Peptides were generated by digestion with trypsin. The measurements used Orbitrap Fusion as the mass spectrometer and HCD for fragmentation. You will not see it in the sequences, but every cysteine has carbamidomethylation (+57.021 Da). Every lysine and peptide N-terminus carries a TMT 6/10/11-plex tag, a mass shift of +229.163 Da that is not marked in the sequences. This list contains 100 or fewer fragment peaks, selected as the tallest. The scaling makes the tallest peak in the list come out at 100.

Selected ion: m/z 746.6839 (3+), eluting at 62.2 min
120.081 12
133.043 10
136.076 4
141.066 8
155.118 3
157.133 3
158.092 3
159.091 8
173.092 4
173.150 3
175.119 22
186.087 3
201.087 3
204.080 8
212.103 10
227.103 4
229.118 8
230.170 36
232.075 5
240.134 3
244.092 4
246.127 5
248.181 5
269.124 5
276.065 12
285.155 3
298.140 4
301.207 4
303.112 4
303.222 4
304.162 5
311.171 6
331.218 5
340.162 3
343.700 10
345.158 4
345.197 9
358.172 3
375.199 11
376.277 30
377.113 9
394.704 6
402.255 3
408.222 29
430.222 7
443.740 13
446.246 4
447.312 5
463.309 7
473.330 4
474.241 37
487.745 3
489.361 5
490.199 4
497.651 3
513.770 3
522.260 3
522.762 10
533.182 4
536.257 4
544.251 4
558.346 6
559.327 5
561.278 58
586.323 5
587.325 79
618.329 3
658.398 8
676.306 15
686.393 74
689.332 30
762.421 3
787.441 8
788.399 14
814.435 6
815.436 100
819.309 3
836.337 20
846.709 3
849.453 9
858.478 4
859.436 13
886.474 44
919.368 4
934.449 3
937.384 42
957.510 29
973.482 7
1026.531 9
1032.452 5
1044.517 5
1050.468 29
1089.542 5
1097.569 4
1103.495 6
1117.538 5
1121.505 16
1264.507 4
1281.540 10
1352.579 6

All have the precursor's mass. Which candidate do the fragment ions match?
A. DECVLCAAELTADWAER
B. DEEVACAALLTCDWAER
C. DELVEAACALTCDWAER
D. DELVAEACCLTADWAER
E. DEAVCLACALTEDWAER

The answer is C, DELVEAACALTCDWAER.

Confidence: confident
Peak assignments:
| m/z | ion |
|---|---|
| 175.119 | y1 |
| 304.162 | y2 |
| 375.199 | y3 |
| 561.278 | y4 |
| 676.306 | y5 |
| 836.337 | y6 |
| 937.384 | y7 |
| 1050.468 | y8 |
| 1121.505 | y9 |
| 1281.540 | y10 |
| 1352.579 | y11 |
| 345.197 | b1 |
| 474.241 | b2 |
| 587.325 | b3 |
| 686.393 | b4 |
| 815.436 | b5 |
| 886.474 | b6 |
| 957.510 | b7 |
| 1117.538 | b8 |
| 158.092 | y1-NH3 |
| 358.172 | y3-NH3 |
| 544.251 | y4-NH3 |
| 819.309 | y6-NH3 |
| 919.368 | y7-H2O |
| 1032.452 | y8-H2O |
| 1103.495 | y9-H2O |
| 1264.507 | y10-NH3 |
| 446.246 | a2 |
| 559.327 | a3 |
| 658.398 | a4 |
| 787.441 | a5 |
| 858.478 | a6 |
| 1089.542 | a8 |
| 173.092 | int. EA-CO |
| 201.087 | int. EA |
| 204.080 | int. AC-CO |
| 229.118 | int. VE |
| 232.075 | int. AC |
| 276.065 | int. CD |
| 303.112 | int. AAC |
| 345.158 | int. CAL |
| 377.113 | int. TCD |
| 490.199 | int. LTCD |
| 533.182 | int. CDWA |
| 133.043 | imm(C(cam)) |
| 159.091 | imm(W) |
| 230.170 | cleaved tag |